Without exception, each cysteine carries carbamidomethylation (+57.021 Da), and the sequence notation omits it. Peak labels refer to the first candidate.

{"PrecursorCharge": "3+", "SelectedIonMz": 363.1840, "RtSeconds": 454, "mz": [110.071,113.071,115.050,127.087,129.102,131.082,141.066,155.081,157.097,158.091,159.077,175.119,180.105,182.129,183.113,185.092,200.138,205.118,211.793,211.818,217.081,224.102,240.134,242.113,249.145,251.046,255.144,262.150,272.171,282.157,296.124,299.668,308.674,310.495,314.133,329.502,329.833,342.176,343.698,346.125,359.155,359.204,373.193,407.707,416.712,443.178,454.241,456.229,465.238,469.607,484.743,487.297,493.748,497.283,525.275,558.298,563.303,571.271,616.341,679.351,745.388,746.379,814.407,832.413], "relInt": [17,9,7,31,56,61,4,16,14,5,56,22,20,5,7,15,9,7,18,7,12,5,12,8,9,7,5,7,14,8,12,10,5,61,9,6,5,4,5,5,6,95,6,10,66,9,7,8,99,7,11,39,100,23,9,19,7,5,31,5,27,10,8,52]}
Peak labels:
- 175.119: y1
- 262.150: y2
- 359.204: y3
- 180.105: y3^2+
- 487.297: y4
- 616.341: y5
- 308.674: y5^2+
- 745.388: y6
- 373.193: y6^2+
- 832.413: y7
- 416.712: y7^2+
- 465.238: y8^2+
- 310.495: y8^3+
- 493.748: y9^2+
- 329.502: y9^3+
- 159.077: b2
- 158.091: y1-NH3
- 342.176: y3-NH3
- 299.668: y5-H2O^2+
- 814.407: y7-H2O
- 407.707: y7-H2O^2+
- 456.229: y8-H2O^2+
- 484.743: y9-H2O^2+
- 141.066: b2-H2O
- 131.082: a2
- 127.087: int(GP-CO)
- 155.081: int(GP)
- 157.097: int(PS-CO)
- 185.092: int(PS)
- 217.081: int(SE)
- 224.102: int(GPS-H2O)
- 242.113: int(GPS)
- 296.124: int(PSE-H2O)
- 314.133: int(PSE)
- 346.125: int(SEE)
- 443.178: int(PSEE)
- 571.271: int(PSEEK)
Candidate sequences:
1) TGPSEEKPSR (99%)
Mods: none
Formula: C44H74N14O18
Share of listed intensity explained: 76%
Precursor neutral mass: 1086.530 Da
Stretches of unproven order: none

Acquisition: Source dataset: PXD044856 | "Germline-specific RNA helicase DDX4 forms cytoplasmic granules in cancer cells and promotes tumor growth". The biological material was derived from Homo sapiens. Protease for the digest: trypsin. MS2 spectra: HCD, acquired on LTQ Orbitrap Elite.